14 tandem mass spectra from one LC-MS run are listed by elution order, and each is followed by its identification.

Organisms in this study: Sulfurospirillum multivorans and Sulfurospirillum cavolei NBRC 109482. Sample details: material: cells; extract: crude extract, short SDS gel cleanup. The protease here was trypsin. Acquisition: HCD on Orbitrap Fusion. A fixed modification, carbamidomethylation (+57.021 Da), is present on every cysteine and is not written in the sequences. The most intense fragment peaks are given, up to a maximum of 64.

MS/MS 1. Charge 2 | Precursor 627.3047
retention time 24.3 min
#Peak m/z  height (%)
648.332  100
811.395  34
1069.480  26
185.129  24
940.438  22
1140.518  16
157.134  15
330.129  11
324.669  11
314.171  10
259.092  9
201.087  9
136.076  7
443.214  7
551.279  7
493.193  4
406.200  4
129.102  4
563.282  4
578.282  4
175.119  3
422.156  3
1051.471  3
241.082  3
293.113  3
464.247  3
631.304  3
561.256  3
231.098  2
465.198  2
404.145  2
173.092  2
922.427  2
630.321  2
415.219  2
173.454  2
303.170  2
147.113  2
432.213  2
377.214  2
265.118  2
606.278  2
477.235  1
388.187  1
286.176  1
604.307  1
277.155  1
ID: IAEEYPSSTTR - 99%
Mods: none | Bonds covered: 9 of 10 | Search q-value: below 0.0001
Peak labels:
648.332 y6
811.395 y7
1069.480 y9
185.129 b2
940.438 y8
1140.518 y10
157.134 a2
330.129 internal AEE
324.669 y6^2
314.171 b3
259.092 internal EE
201.087 internal AE
136.076 Imm-Y
443.214 b4
551.279 y5
493.193 internal AEEY
406.200 y7^2
578.282 a5
175.119 y1
422.156 internal EEY
1051.471 y9-H2O
241.082 internal EE-H2O
293.113 internal EY
464.247 y4
631.304 y6-NH3
231.098 internal EE-CO
404.145 internal EEY-H2O
173.092 internal AE-CO
922.427 y8-H2O
630.321 y6-H2O
415.219 a4
377.214 y3
265.118 internal EY-CO
606.278 b5
286.176 a3

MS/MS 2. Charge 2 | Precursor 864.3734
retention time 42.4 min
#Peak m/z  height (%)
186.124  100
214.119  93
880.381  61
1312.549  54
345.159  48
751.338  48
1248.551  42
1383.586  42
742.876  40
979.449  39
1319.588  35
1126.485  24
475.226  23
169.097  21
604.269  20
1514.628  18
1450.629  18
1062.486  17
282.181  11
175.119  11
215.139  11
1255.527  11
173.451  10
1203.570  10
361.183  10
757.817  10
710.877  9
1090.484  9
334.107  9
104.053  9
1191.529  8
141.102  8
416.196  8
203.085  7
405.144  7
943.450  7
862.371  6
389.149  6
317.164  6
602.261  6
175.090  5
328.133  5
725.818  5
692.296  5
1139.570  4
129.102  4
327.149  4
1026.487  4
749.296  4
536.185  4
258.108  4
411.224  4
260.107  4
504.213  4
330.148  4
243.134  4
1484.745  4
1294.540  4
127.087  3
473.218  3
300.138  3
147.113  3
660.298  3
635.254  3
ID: NVMAGEM(+15.99)VEFENGER - 99%
Mods: oxidation on M7 | Bonds covered: 12 of 14 | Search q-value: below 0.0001
Peak labels:
186.124 a2
214.119 b2
880.381 y7
1312.549 y11
345.159 b3
751.338 y6
1248.551 y11-CH4SO
1383.586 y12
979.449 y8
1319.588 y12-CH4SO
1126.485 y9
475.226 y4
604.269 y5
1514.628 y13
1450.629 y13-CH4SO
1062.486 y9-CH4SO
175.119 y1
1255.527 y10
361.183 y3
757.817 y13^2
334.107 internal GEM(+15.99)
104.053 Imm-M
1191.529 y10-CH4SO
416.196 b4
203.085 internal MA
405.144 internal AGEM(+15.99)
862.371 y7-H2O
389.149 internal MAGE
317.164 a3
602.261 b6
175.090 internal MA-CO
328.133 b3-NH3
725.818 y13-CH4SO^2
692.296 y12^2
327.149 b3-H2O
749.296 b7
258.108 internal AGE
260.107 internal MAG
1294.540 y11-H2O
473.218 b5
660.298 y12-CH4SO^2

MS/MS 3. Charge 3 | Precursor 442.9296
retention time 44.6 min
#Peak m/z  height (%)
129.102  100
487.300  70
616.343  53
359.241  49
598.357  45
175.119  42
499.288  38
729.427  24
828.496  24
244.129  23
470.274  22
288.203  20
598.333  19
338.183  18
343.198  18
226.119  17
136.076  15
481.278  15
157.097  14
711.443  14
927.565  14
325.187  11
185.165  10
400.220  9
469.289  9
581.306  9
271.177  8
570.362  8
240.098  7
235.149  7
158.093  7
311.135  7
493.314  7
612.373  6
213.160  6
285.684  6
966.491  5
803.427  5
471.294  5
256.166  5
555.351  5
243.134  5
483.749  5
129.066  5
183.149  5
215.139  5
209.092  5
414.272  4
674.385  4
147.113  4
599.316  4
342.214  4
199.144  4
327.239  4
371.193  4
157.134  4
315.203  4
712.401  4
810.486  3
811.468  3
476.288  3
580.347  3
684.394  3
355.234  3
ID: GVDKVVLEQALR - 99%
Mods: none | Bonds covered: 9 of 11 | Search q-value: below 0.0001
Peak labels:
129.102 a2
487.300 y4
616.343 y5
359.241 y3
598.357 b6
175.119 y1
499.288 b5
729.427 y6
828.496 y7
244.129 a3
470.274 y4-NH3
288.203 y2
598.333 y5-H2O
343.198 internal VDK
481.278 b5-H2O
157.097 b2
711.443 b7
927.565 y8
185.165 internal VL-CO
400.220 b4
469.289 y4-H2O
271.177 y2-NH3
570.362 a6
158.093 y1-NH3
213.160 internal VL
471.294 a5
243.134 internal LE
215.139 internal LE-CO
599.316 y5-NH3
342.214 y3-NH3
199.144 internal VV
327.239 internal KVV
371.193 internal LEQ
712.401 y6-NH3
810.486 y7-H2O
811.468 y7-NH3
580.347 b6-H2O
Probably mixed in: GKPPLVIVYEGDKNLK, charge 4, m/z 443.26; its peaks: y1 147.113, b5 493.314, y6 674.385, y7 803.427, y8 966.491

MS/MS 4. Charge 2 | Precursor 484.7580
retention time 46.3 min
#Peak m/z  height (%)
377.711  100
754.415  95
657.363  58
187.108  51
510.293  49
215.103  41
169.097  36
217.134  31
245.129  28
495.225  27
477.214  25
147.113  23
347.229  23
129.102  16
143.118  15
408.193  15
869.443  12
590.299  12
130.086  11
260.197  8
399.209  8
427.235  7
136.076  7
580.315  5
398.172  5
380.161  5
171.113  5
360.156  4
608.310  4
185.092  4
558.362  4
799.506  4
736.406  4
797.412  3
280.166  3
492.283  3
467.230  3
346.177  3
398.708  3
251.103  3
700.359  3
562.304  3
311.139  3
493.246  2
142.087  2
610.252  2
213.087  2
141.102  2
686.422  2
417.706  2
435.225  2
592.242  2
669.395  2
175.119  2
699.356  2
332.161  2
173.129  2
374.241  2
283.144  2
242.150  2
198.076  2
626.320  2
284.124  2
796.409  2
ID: VDPFYSIK - 99%
Mods: none | Bonds covered: 7 of 7 | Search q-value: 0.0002
Peak labels:
377.711 y6^2
754.415 y6
657.363 y5
187.108 a2
510.293 y4
215.103 b2
217.134 internal PF-CO
245.129 internal PF
495.225 internal PFYS
147.113 y1
347.229 y3
129.102 y1-H2O
408.193 internal PFY
869.443 y7
130.086 y1-NH3
260.197 y2
136.076 Imm-Y
398.172 internal FYS
380.161 internal FYS-H2O
360.156 internal DPF
608.310 internal PFYSI
185.092 internal DP-CO
736.406 y6-H2O
492.283 y4-H2O
251.103 internal YS
311.139 internal FY
213.087 internal DP
435.225 y7^2
283.144 internal FY-CO
Probably mixed in: AVLQAILNK, charge 2, m/z 485.31; its peaks: b2 171.113, y3 374.241, y5 558.362, y6 686.422, y7 799.506

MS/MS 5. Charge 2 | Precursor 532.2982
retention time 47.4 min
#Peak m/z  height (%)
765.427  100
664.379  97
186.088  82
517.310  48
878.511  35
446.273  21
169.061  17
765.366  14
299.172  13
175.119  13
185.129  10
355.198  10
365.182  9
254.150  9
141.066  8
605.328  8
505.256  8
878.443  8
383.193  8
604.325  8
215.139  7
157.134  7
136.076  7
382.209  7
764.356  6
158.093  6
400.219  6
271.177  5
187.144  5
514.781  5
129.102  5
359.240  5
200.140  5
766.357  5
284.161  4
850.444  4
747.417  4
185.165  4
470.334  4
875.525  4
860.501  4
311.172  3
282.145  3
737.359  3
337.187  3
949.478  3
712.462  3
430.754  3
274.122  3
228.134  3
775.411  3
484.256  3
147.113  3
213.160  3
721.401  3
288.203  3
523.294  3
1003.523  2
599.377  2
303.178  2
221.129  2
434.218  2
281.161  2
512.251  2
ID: ANLTFASALR - 99%
Mods: none | Bonds covered: 8 of 9 | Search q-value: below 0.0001
Peak labels:
765.427 y7
664.379 y6
186.088 b2
517.310 y5
878.511 y8
446.273 y4
169.061 b2-NH3
299.172 b3
175.119 y1
383.193 b4-NH3
215.139 internal LT
382.209 b4-H2O
158.093 a2
400.219 b4
271.177 a3
187.144 internal LT-CO
359.240 y3
200.140 internal NL-CO
747.417 y7-H2O
860.501 y8-H2O
282.145 b3-NH3
430.754 y8-H2O^2
228.134 internal NL
288.203 y2
523.294 precursor-H2O^2
281.161 b3-H2O
Probably mixed in: LALCVAMGAR, charge 2, m/z 531.28; its peaks: b2 185.129, y3 303.178, y4 434.218, y5 505.256, y6 604.325, y7 764.356

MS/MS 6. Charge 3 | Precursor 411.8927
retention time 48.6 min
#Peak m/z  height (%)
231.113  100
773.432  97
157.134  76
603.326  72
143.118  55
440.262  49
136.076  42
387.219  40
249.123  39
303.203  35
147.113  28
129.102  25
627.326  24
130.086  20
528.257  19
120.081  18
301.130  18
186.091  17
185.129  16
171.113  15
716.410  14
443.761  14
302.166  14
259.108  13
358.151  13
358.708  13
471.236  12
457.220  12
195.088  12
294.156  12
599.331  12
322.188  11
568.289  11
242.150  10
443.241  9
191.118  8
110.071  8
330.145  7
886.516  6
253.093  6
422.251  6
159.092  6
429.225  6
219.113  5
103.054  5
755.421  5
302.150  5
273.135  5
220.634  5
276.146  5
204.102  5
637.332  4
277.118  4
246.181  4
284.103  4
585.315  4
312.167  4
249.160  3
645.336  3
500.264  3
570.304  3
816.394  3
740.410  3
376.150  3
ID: EFALGLYHGVK - 99%
Mods: none | Bonds covered: 9 of 10 | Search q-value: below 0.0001
Peak labels:
773.432 y7
157.134 internal AL-CO
603.326 y5
143.118 internal LG-CO
440.262 y4
136.076 Imm-Y
387.219 y7^2
249.123 a2
303.203 y3
147.113 y1
129.102 y1-H2O
130.086 y1-NH3
120.081 Imm-F
301.130 internal YH
185.129 internal AL
171.113 internal LG
716.410 y6
443.761 y8^2
302.166 y5^2
259.108 b2-H2O
358.151 internal YHG
358.708 y6^2
471.236 internal GLYH
457.220 internal YHGV
195.088 internal HG
294.156 internal HGV
242.150 internal ALG
191.118 internal FA-CO
110.071 Imm-H
330.145 b3-H2O
886.516 y8
422.251 y4-H2O
219.113 internal FA
273.135 internal YH-CO
220.634 y4^2
277.118 b2
246.181 y2

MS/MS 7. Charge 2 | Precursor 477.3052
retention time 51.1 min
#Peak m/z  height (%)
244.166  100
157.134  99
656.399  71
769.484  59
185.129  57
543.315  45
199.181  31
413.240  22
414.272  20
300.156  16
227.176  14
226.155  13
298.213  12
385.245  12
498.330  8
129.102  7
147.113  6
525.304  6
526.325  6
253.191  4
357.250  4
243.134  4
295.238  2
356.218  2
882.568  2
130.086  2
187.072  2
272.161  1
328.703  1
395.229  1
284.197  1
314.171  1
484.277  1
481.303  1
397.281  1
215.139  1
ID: ALIIEGLPK - 99%
Mods: none | Bonds covered: 8 of 8 | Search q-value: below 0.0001
Peak labels:
244.166 y2
157.134 a2
656.399 y6
769.484 y7
185.129 b2
543.315 y5
199.181 internal LI-CO
413.240 internal IIEG
414.272 y4
300.156 internal IEG
227.176 internal LI
226.155 y2-H2O
298.213 b3
385.245 y7^2
129.102 y1-H2O
147.113 y1
525.304 y5-H2O
357.250 y3
243.134 internal IE
356.218 internal IIE
882.568 y8
130.086 y1-NH3
187.072 internal EG
272.161 y5^2
328.703 y6^2
215.139 internal IE-CO

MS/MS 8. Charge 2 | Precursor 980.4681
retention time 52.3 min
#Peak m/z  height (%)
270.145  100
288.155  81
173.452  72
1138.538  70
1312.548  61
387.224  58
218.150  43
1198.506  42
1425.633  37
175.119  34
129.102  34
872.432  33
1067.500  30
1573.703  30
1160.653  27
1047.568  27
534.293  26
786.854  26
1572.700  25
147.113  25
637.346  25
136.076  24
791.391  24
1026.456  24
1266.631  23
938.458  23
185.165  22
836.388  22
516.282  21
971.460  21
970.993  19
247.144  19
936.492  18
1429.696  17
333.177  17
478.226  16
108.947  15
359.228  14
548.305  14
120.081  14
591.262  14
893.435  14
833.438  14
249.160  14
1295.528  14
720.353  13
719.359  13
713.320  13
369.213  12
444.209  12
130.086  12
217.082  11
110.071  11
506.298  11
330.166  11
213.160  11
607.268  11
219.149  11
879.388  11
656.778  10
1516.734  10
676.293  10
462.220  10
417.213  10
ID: TDLNSYKAEFALETSDR - 99%
Mods: none | Bonds covered: 13 of 16 | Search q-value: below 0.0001
Peak labels:
1138.538 y10
175.119 y1
872.432 y15^2
1067.500 y9
136.076 Imm-Y
791.391 y7
1266.631 y11
938.458 y8
971.460 precursor-H2O^2
1429.696 y12
478.226 y4
120.081 Imm-F
893.435 b8
720.353 y6
444.209 b4
217.082 b2
330.166 b3
607.268 y5
1516.734 y13
676.293 b6-H2O
Probably mixed in: SSIVFLNGDFCKEEDAK, charge 2, m/z 979.96; its peaks: y1 147.113, y2 218.150, b3 288.155, y3 333.177, b4 387.224, y4 462.220, b5 534.293, y5 591.262, y6 719.359, y7 879.388, y8 1026.456, y10 1198.506, y11 1312.548, y12 1425.633, y13 1572.700

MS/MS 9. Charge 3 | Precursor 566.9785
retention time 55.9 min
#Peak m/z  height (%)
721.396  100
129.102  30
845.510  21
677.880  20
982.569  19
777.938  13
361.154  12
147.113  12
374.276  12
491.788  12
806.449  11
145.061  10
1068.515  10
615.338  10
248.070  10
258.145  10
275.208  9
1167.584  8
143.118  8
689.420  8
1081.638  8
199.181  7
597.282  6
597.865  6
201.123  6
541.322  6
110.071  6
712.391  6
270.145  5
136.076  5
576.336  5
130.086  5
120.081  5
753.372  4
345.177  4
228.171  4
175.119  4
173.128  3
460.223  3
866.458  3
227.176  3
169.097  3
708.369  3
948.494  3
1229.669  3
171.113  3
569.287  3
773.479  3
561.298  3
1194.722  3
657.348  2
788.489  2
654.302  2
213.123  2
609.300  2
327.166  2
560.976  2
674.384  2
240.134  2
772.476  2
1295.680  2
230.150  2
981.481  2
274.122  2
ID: SGISCIVHGVLSDVKK - 99%
Mods: only the fixed ones | Bonds covered: 14 of 15 | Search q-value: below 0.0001
Peak labels:
721.396 y13^2
129.102 y1-H2O
845.510 y8
677.880 y12^2
982.569 y9
777.938 y14^2
361.154 internal ISC
147.113 y1
374.276 y3
491.788 y9^2
806.449 y15^2
145.061 b2
248.070 internal SC
258.145 b3
275.208 y2
143.118 internal GI-CO
689.420 y6
1081.638 y10
597.865 y11^2
201.123 internal IS
541.322 y10^2
110.071 Imm-H
712.391 y13-H2O^2
576.336 y5
130.086 y1-NH3
345.177 b4
228.171 internal VK
173.128 internal IS-CO
460.223 internal SCIV
171.113 internal GI
561.298 precursor-NH3^3
1194.722 y11
788.489 y7
327.166 b4-H2O
560.976 precursor-H2O^3
240.134 b3-H2O
230.150 a3
274.122 internal CI

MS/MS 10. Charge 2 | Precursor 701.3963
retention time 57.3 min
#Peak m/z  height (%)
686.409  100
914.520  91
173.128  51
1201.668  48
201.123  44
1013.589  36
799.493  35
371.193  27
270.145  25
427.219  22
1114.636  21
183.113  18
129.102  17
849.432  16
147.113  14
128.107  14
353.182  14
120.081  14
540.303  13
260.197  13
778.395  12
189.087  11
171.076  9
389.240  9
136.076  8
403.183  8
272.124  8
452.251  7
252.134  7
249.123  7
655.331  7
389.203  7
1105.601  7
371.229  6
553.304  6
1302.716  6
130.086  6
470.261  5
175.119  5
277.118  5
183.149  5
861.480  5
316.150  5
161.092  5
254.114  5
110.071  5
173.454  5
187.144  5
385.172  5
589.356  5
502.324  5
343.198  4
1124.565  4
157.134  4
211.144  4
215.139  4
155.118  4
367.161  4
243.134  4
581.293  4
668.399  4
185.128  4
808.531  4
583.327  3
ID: VTSTVDLPSLEIK - 99%
Mods: none | Bonds covered: 12 of 12 | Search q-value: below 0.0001
Peak labels:
686.409 y6
914.520 y8
173.128 a2
1201.668 y11
201.123 b2
1013.589 y9
799.493 y7
371.193 b4-H2O
270.145 b3-H2O
427.219 internal PSLE
1114.636 y10
183.113 b2-H2O
129.102 y1-H2O
147.113 y1
540.303 internal PSLEI
260.197 y2
189.087 internal TS
171.076 internal TS-H2O
389.240 y3
403.183 internal STVD
389.203 b4
371.229 y3-H2O
1302.716 y12
130.086 y1-NH3
470.261 b5-H2O
183.149 internal LP-CO
316.150 internal TVD
161.092 internal TS-CO
589.356 y5
502.324 y4
211.144 internal LP
215.139 internal LE-CO
243.134 internal LE
668.399 y6-H2O

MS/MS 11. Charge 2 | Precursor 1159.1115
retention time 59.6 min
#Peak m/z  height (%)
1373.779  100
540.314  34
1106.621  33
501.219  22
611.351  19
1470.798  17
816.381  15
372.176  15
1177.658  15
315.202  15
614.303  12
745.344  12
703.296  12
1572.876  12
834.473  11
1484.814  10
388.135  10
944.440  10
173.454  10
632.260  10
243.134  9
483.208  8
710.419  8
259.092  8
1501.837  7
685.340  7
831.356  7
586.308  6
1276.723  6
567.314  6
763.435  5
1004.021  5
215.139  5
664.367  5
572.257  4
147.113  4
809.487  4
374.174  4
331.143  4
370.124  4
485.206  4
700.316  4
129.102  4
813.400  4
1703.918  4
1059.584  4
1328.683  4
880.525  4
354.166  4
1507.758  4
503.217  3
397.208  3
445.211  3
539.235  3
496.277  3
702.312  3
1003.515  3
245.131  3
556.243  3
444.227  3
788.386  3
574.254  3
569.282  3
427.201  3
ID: IEEELMAQPVAPEAVVAPQPAK - 99%
Mods: none | Bonds covered: 17 of 21 | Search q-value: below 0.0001
Peak labels:
1373.779 y14
540.314 y5
1106.621 y11
501.219 b4
611.351 y6
816.381 b7
372.176 b3
1177.658 y12
315.202 y3
614.303 b5
745.344 b6
1572.876 y16
1484.814 y15-NH3
388.135 internal EEE
944.440 b8
243.134 b2
483.208 b4-H2O
710.419 y7
259.092 internal EE
1501.837 y15
586.308 a5
1276.723 y13
567.314 internal PEAVVA
215.139 a2
147.113 y1
809.487 y8
374.174 internal ELM
331.143 internal MAQ
370.124 internal EEE-H2O
129.102 y1-H2O
1703.918 y17
880.525 y9
354.166 b3-H2O
503.217 internal EELM
397.208 internal VAPE
445.211 internal ELMA
496.277 internal PEAVV
245.131 internal LM
444.227 internal LMAQ
788.386 a7

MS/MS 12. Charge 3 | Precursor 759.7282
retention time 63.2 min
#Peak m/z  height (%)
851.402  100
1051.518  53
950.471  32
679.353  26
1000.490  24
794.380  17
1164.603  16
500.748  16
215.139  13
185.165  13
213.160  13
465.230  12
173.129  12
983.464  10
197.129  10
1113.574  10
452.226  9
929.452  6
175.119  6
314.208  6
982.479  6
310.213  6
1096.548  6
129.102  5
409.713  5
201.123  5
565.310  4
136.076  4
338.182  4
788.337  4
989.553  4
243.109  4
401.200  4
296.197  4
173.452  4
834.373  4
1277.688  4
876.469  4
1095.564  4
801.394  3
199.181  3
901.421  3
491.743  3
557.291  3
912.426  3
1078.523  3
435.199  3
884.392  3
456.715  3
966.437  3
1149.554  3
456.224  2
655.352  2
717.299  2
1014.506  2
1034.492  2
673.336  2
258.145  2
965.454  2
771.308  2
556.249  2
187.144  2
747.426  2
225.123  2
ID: VLTMNNQQALITVGDNINYR - 99%
Mods: none | Bonds covered: 16 of 19 | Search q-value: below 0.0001
Peak labels:
851.402 y7
1051.518 y9
950.471 y8
679.353 y5
1000.490 b9
794.380 y6
1164.603 y10
215.139 internal LT
185.165 a2
213.160 b2
173.129 internal TV-CO
983.464 b9-NH3
197.129 internal LT-H2O
1113.574 b10
452.226 y3
929.452 b8
175.119 y1
314.208 b3
982.479 y17^2
1096.548 b10-NH3
201.123 internal TV
565.310 y4
136.076 Imm-Y
338.182 y2
243.109 internal NQ
296.197 b3-H2O
834.373 y7-NH3
1277.688 y11
1095.564 b10-H2O
801.394 b7
912.426 b8-NH3
435.199 y3-NH3
1034.492 y9-NH3
673.336 b6
258.145 internal TVG
187.144 internal LT-CO

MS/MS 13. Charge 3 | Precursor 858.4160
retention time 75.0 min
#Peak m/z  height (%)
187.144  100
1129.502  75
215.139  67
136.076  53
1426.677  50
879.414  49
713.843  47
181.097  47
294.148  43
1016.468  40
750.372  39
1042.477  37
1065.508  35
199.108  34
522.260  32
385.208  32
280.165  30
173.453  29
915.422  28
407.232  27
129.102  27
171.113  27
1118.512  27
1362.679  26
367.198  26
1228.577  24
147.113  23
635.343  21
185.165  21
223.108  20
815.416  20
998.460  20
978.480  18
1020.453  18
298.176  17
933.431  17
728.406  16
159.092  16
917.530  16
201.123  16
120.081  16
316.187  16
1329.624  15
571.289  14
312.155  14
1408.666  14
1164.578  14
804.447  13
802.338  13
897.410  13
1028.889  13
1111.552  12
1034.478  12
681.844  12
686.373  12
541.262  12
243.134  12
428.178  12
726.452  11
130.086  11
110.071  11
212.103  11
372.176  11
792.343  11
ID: TLTSWSEGATLPTVSYEDLDIM(+15.99)K - 99%
Mods: oxidation on M22 | Bonds covered: 16 of 22 | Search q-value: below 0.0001
Peak labels:
187.144 a2
1129.502 y9
215.139 b2
136.076 Imm-Y
1426.677 y12
879.414 y7
713.843 y12^2
181.097 internal PT-H2O
294.148 y2
1016.468 b10-H2O
750.372 y6
1042.477 y8
1065.508 y9-CH4SO
199.108 internal PT
522.260 y4
385.208 b4-H2O
915.422 b9-H2O
407.232 y3
129.102 y1-H2O
171.113 internal PT-CO
1362.679 y12-CH4SO
1228.577 y10
147.113 y1
635.343 y5
815.416 y7-CH4SO
978.480 y8-CH4SO
298.176 b3-H2O
933.431 b9
159.092 Imm-W
201.123 internal TV
316.187 b3
1329.624 y11
571.289 b5-H2O
1408.666 y12-H2O
1164.578 y10-CH4SO
1034.478 b10
681.844 y12-CH4SO^2
686.373 y6-CH4SO
130.086 y1-NH3

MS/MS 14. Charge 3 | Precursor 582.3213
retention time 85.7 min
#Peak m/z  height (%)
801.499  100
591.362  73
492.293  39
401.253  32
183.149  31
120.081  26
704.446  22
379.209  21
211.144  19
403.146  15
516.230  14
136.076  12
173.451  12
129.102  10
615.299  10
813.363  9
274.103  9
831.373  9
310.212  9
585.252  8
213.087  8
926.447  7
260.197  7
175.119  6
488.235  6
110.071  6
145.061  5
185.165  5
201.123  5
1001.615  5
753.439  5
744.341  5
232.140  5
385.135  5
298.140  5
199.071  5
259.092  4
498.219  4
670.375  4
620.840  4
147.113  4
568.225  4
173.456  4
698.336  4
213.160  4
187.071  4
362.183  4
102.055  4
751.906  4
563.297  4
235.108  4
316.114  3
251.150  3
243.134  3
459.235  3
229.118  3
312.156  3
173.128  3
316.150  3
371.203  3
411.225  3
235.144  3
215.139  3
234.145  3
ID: SGEEIVESLPIVIFGR - 99%
Mods: none | Bonds covered: 14 of 15 | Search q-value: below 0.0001
Peak labels:
801.499 y7
591.362 y5
492.293 y4
401.253 y7^2
183.149 internal LP-CO
120.081 Imm-F
704.446 y6
379.209 y3
211.144 internal LP
403.146 b4
516.230 b5
615.299 b6
813.363 b8-H2O
274.103 b3
831.373 b8
310.212 internal PIV
926.447 b9-H2O
175.119 y1
488.235 a5
145.061 b2
185.165 internal IV-CO
201.123 internal SL
1001.615 y9
744.341 b7
232.140 y2
385.135 b4-H2O
298.140 internal VES-H2O
259.092 internal EE
498.219 b5-H2O
213.160 internal IV
187.071 internal GE
362.183 y3-NH3
102.055 Imm-E
316.114 internal GEE
243.134 internal EI
229.118 internal VE
173.128 internal SL-CO
316.150 internal VES
215.139 internal EI-CO